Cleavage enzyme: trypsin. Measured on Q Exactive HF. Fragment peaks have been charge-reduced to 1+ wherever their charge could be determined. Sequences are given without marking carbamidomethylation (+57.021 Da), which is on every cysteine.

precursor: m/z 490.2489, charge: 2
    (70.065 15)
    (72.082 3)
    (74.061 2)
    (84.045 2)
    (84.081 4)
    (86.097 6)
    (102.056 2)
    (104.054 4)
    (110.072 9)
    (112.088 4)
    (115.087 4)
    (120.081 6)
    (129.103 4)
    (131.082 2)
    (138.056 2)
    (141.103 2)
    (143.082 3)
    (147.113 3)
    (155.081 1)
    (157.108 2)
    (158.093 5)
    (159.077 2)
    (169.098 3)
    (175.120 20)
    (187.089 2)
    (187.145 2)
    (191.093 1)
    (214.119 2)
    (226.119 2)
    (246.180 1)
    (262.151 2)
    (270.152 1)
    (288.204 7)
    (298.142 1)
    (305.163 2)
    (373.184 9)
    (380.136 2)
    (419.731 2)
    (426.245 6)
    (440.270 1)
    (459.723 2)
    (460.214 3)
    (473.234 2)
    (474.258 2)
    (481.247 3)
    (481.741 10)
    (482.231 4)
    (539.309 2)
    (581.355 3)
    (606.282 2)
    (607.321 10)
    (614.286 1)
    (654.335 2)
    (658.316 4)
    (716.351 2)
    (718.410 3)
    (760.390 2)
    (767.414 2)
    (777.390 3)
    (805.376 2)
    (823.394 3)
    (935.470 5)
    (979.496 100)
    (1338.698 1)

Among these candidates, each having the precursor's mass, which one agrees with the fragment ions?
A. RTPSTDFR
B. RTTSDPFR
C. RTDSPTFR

(C)

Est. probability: 90%
Peak annotations: imm. P (70.07) | imm. T (74.06) | imm. R-NH3 (112.09) | imm. F (120.08) | y1-H2O (157.11) | y1-NH3 (158.09) | y1 (175.12) | y2-NH3 (305.16) | b3 (373.18) | b4 (460.21) | prec-H2O²⁺ (481.25) | prec-NH3²⁺ (481.74) | y5 (607.32) | b6 (658.32) | a7 (777.39) | b7 (805.38) | y7 (823.39) | prec (979.50)